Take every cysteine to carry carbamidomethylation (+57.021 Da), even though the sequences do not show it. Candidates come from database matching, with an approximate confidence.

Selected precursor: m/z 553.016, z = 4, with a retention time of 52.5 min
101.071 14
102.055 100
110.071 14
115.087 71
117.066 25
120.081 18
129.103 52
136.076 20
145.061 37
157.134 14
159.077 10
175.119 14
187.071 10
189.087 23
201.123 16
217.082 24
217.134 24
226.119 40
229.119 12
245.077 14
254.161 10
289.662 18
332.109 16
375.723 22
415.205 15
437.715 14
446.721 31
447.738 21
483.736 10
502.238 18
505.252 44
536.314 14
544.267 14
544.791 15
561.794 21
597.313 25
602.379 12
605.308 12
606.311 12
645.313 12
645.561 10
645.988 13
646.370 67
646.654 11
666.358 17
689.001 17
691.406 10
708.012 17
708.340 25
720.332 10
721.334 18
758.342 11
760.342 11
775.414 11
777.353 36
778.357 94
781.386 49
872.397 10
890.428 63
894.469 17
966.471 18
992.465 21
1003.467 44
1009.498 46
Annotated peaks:
175.119: y(1)
666.358: y(5)
781.386: y(6)
894.469: y(7)
447.738: y(7)++
1009.498: y(8)
505.252: y(8)++
561.794: y(9)++
597.313: y(10)++
645.988: y(16)+++
689.001: y(17)+++
708.012: y(18)+++
145.061: b(2)
758.342: b(7)
217.134: y(3)-NH3++
992.465: y(8)-NH3
117.066: a(2)
332.109: int DES
101.071: immonium Q
102.055: immonium E
120.081: immonium F
What it could be:
#1 SGEERAQEEAIDIDESKFR - 99%
Modified residues: none
Formula: C91H145N27O37
Share of listed intensity explained: 36%
Backbone bonds with an ion: 11 of 18
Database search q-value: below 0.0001
Observed mass: 2208.035 Da

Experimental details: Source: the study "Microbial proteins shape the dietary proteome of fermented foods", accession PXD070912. Sample details: material: tempeh; extract: SDS lysate, S-Trap tryptic peptides. Digestion was done with trypsin. Instrument: Orbitrap Exploris 480, HCD.